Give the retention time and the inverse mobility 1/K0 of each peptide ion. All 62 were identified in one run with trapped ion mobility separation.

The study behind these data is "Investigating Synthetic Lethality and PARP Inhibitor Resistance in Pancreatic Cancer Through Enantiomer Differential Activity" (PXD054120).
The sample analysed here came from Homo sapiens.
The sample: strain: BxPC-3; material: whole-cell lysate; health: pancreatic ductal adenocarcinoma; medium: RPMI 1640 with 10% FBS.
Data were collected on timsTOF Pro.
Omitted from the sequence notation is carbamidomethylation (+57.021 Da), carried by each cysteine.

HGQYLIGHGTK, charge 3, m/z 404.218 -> 1/K0 0.728, RT 7.7 min
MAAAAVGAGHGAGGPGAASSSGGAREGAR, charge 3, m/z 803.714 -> 1/K0 0.986, RT 49.4 min
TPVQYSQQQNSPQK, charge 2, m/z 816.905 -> 1/K0 1.032, RT 15.5 min
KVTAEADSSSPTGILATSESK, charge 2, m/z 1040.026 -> 1/K0 1.188, RT 25.5 min
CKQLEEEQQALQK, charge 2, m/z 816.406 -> 1/K0 1.063, RT 18.5 min
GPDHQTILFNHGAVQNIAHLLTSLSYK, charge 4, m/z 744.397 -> 1/K0 0.989, RT 49.7 min
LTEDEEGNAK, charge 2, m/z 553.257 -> 1/K0 0.846, RT 7.9 min
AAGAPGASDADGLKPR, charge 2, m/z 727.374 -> 1/K0 1.011, RT 17.9 min
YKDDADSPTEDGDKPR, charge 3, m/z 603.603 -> 1/K0 0.872, RT 7.6 min
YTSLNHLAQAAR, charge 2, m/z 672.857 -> 1/K0 0.982, RT 21.6 min
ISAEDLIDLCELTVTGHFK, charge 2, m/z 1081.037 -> 1/K0 1.246, RT 52.2 min
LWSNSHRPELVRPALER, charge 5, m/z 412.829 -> 1/K0 0.782, RT 24.8 min
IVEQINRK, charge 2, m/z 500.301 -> 1/K0 0.846, RT 12.6 min
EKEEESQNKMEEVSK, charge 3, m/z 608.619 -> 1/K0 0.818, RT 7.7 min
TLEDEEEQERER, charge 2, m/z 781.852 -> 1/K0 1.022, RT 15.7 min
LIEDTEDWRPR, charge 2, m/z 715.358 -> 1/K0 1.019, RT 27.2 min
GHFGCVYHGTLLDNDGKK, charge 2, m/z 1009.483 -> 1/K0 1.192, RT 22.4 min
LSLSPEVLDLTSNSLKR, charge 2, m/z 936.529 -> 1/K0 1.269, RT 42.6 min
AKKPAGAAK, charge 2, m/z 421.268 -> 1/K0 0.753, RT 3.3 min
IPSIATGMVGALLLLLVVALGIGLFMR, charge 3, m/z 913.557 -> 1/K0 1.172, RT 59.2 min
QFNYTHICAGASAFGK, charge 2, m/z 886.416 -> 1/K0 1.106, RT 31.0 min
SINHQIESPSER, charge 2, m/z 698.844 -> 1/K0 0.964, RT 15.2 min
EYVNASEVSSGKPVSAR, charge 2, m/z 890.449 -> 1/K0 1.111, RT 21.3 min
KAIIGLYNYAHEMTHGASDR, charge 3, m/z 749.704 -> 1/K0 1.005, RT 29.6 min
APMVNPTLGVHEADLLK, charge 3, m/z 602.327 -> 1/K0 0.927, RT 37.2 min
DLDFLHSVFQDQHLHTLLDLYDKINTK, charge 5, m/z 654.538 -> 1/K0 0.901, RT 55.8 min
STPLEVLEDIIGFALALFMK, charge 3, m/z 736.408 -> 1/K0 1.003, RT 59.1 min
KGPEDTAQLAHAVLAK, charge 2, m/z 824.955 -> 1/K0 1.135, RT 27.3 min
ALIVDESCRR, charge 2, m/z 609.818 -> 1/K0 0.930, RT 18.2 min
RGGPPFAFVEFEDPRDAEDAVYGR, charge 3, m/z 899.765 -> 1/K0 1.006, RT 43.9 min
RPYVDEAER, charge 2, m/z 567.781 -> 1/K0 0.890, RT 13.9 min
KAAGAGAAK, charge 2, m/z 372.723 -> 1/K0 0.739, RT 3.4 min
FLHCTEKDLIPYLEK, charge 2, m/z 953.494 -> 1/K0 1.183, RT 35.1 min
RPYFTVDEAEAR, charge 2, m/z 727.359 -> 1/K0 1.014, RT 25.1 min
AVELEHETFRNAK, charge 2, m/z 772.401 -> 1/K0 1.032, RT 18.8 min
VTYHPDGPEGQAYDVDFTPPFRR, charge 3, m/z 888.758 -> 1/K0 1.003, RT 35.4 min
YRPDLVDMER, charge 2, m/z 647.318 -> 1/K0 0.937, RT 26.4 min
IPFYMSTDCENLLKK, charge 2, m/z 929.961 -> 1/K0 1.172, RT 37.7 min
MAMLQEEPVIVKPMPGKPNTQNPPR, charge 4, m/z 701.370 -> 1/K0 0.985, RT 31.9 min
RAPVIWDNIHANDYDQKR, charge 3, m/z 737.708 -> 1/K0 0.900, RT 25.9 min
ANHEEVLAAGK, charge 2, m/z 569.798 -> 1/K0 0.935, RT 13.4 min
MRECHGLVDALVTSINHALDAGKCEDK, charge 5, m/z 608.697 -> 1/K0 0.906, RT 45.6 min
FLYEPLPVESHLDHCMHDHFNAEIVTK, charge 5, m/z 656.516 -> 1/K0 0.954, RT 39.1 min
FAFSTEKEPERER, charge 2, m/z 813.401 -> 1/K0 1.080, RT 18.8 min
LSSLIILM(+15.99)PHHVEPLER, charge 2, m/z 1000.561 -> 1/K0 1.223, RT 35.4 min
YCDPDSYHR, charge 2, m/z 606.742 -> 1/K0 0.882, RT 14.3 min
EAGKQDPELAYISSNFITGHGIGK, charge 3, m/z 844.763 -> 1/K0 1.069, RT 40.3 min
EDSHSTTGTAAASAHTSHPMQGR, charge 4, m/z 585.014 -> 1/K0 0.892, RT 7.6 min
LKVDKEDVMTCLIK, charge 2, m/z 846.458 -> 1/K0 1.082, RT 31.9 min
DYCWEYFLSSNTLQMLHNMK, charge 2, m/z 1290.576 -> 1/K0 1.340, RT 57.4 min
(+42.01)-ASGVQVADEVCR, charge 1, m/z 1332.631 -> 1/K0 1.301, RT 31.6 min
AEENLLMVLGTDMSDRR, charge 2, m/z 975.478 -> 1/K0 1.240, RT 46.0 min
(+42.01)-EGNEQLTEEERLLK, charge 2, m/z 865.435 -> 1/K0 1.064, RT 22.3 min
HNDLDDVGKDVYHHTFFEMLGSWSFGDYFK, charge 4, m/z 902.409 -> 1/K0 0.942, RT 58.7 min
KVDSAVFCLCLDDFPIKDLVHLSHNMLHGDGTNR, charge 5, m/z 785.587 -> 1/K0 0.996, RT 52.0 min
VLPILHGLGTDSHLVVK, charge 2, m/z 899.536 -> 1/K0 1.215, RT 37.8 min
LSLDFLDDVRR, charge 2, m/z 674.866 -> 1/K0 0.995, RT 45.7 min
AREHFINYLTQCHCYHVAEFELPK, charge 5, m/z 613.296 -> 1/K0 0.948, RT 36.4 min
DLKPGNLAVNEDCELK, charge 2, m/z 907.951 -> 1/K0 1.105, RT 30.3 min
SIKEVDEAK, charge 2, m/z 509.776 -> 1/K0 0.842, RT 10.2 min
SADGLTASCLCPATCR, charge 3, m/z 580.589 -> 1/K0 0.819, RT 22.8 min
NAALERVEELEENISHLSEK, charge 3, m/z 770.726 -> 1/K0 1.032, RT 44.4 min